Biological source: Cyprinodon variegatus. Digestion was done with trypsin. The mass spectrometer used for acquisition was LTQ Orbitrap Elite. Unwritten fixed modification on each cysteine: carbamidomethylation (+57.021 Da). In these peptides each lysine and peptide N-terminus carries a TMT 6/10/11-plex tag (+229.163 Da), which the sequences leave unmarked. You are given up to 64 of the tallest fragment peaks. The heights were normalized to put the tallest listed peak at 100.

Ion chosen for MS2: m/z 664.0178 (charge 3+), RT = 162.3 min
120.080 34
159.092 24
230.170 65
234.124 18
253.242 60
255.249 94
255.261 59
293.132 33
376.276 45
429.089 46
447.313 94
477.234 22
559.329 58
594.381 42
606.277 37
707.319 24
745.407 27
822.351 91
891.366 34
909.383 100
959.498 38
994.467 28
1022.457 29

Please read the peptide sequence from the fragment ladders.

The 3+ precursor at m/z 664.0178 corresponds to a neutral mass of 1989.032 Da.

Stepping through the y ions from the C-terminus, beginning from water plus a proton (19.018):
y1 376.276: +357.258 = K(+229.16)
y2 447.313: +71.037 = A
y3 594.381: +147.068 = F
Difference between MH+ and the last y ion: 1395.66 = a gap, not read here

b fragments, read from the N-terminus, starting with one proton (1.007):
b2 477.234: +476.227 = a gap that may be C(+57.02) + S, after taking off the terminal +229.16 (this step gives no order)
b3 606.277: +129.043 = E
b4 707.319: +101.042 = T
b5 822.351: +115.032 = D
b6 909.383: +87.032 = S
b7 1022.457: +113.074 = L/I

Given the precursor mass, the b ion at 1022.457 and the y ion at 594.381 break bonds that are 374.21 apart: a gap, not read here

Together the steps give <gap 476.227>ETDSL<gap 374.21>FAK, with each open stretch written as its mass. Leu and Ile weigh the same, so both are written L.

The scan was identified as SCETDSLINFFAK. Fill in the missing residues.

[TMT6plex]-SC[Carbamidomethyl] weighs 476.226, for the gap of 476.227.
INF weighs 374.195, for the gap of 374.21.
Peptide mass: 1989.028 Da (calculated).

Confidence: confident, 99%
Identified fragments:
F immonium 120.080
cleaved tag 230.170
y1 376.276
y2 447.313
b2 477.234
y3 594.381
b3 606.277
b4 707.319
b5 822.351
b6-H2O 891.366
b6 909.383
a7 994.467
b7 1022.457